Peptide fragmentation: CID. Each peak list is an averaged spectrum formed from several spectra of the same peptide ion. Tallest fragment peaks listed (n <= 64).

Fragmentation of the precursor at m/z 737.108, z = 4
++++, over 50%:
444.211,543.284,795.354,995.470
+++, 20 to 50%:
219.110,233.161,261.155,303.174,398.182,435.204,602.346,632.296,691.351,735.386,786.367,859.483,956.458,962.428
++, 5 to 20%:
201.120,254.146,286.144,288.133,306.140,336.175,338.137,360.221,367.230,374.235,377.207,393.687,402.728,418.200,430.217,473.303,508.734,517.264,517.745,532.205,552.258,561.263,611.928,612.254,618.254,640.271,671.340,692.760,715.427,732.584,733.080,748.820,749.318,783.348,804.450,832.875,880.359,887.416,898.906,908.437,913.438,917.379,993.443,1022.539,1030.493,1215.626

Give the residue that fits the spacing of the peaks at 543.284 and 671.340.
The gap amounts to 128.056; the matching residue is glutamine (Q) at residue mass 128.059.

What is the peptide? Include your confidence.
1. DRTAVQDTFSYGSHVMQYGSLELNVK (99%)

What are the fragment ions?
336.175 -> b6(2+), 360.221 -> y3, 393.687 -> b7(2+), 435.204 -> b8-H2O(2+), 444.211 -> b4, 473.303 -> y4, 508.734 -> b9-H2O(2+), 517.745 -> b9(2+), 543.284 -> b5, 552.258 -> b10-H2O(2+), 561.263 -> b10(2+), 602.346 -> y5, 671.340 -> b6, 715.427 -> y6, 783.348 -> b14(2+), 786.367 -> b7, 832.875 -> b15(2+), 859.483 -> y8, 887.416 -> b8, 956.458 -> y17(2+), 962.428 -> b17(2+), 1022.539 -> y9